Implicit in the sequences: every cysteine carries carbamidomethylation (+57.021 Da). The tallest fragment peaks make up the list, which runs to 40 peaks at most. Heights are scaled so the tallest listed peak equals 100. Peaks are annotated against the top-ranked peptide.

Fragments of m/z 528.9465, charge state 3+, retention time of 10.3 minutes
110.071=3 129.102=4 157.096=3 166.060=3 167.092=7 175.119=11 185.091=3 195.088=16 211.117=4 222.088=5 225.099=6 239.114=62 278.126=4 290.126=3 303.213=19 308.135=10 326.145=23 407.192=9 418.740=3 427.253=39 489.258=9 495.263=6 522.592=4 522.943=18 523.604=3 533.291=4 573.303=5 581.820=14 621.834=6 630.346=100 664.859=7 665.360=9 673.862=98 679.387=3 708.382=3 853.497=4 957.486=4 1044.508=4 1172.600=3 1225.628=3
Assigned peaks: 175.119 [y1 +R], 303.213 [y2 +K], 853.497 [y7], 427.253 [y7^2], 533.291 [y9^2 +PD], 581.820 [y10^2 +P], 630.346 [y11^2 +P], 673.862 [y12^2 +S], 495.263 [y13^3 +H], 239.114 [b2 +TH], 326.145 [b3 +S], 418.740 [y7-NH3^2], 573.303 [y10-NH3^2], 621.834 [y11-NH3^2], 664.859 [y12-H2O^2], 308.135 [b3-H2O], 211.117 [a2], 522.943 [parent-H2O^3], 157.096 [int SP-CO], 185.091 [int SP], 225.099 [int HS], 407.192 [int PPPD], 110.071 [Imm-H], 665.360 [y12-H2O^2 isotope]
Ranking: {"THSPPPDAPRPEKR": "very strong, 99%"}
Modified residues: none | Molecular formula: C68H109N23O21 | Monoisotopic mass: 1583.8168 Da | Error: +0.5 ppm | Backbone bonds with an ion: 8 of 13 | Observed mass: 1583.818 Da | Order taken from the database: P6-D7, A8-E12

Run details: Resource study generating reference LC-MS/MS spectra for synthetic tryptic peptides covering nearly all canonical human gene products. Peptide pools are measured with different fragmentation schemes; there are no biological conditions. Sample details: run type: standard. How were the ions fragmented? By HCD. The sample consists of synthetic peptides.